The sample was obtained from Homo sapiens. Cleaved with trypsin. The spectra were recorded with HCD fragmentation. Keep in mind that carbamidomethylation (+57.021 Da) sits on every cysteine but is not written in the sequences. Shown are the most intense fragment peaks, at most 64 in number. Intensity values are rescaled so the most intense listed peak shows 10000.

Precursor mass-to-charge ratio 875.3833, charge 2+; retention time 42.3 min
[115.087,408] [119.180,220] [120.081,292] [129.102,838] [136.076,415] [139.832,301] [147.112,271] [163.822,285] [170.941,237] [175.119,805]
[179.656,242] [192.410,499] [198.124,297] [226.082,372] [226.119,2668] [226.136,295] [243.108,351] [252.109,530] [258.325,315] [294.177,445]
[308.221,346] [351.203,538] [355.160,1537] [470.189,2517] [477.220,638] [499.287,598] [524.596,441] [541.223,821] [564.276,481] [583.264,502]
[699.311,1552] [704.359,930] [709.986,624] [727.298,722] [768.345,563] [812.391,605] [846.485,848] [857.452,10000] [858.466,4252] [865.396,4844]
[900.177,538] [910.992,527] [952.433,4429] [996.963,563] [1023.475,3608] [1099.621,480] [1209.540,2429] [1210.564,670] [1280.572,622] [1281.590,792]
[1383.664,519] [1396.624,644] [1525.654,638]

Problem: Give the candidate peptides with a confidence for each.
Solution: PQEDAWASPGAYGMGGR
Confidence: confident

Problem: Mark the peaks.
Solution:
mz,ion
175.119,y1+
477.220,y5+
768.345,y8+
865.396,y9+
952.433,y10+
1023.475,y11+
1209.540,y12+
1280.572,y13+
226.119,b2+
355.160,b3+
470.189,b4+
541.223,b5+
727.298,b6+
198.124,a2+
699.311,a6+
136.076,immonium Y

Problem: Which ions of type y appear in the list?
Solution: y1, y5, y8, y9, y10, y11, y12 and y13.

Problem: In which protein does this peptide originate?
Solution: BAG family molecular chaperone regulator 4 (BAG4, O95429), residues 238 to 254.

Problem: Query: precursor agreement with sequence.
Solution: The error is -3.2 ppm, given a calculated m/z of 875.3861.